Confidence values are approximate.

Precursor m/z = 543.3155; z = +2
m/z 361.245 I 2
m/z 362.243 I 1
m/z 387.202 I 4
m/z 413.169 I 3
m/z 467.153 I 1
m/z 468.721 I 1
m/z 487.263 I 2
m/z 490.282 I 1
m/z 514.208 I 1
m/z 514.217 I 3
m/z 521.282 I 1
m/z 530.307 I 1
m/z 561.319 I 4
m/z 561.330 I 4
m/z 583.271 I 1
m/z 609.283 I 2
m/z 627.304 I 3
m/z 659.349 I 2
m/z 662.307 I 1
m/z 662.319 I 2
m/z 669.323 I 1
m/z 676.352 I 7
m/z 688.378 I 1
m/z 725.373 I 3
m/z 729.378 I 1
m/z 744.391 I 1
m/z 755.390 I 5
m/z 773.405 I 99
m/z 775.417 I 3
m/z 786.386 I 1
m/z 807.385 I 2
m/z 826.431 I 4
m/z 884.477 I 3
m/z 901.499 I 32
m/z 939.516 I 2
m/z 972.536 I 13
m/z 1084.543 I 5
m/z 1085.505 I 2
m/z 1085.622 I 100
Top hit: LAKPDAETLK (0.99)
Modifications: none; Formula: C48H84N12O16; Theoretical neutral mass: 1084.6128 Da; Precursor error: +3.3 ppm; Intensity explained: 87%; Cleavages seen: 9 of 9; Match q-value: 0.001; Measured neutral mass: 1084.616 Da; Peptide ends: one end was not made by the enzyme
Peak identities: 361.245 y_3, 387.202 y_7++, 413.169 internal PDAE, 490.282 y_4, 514.217 internal PDAET, 561.319 y_5, 676.352 y_6, 725.373 b_7, 755.390 y_7-H2O, 773.405 y_7, 826.431 b_8, 884.477 y_8-NH3, 901.499 y_8, 939.516 b_9, 972.536 y_9, 1085.622 p

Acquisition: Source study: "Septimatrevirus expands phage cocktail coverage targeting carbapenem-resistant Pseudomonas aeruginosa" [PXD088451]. Proteins were digested with trypsin. The data come from timsTOF HT.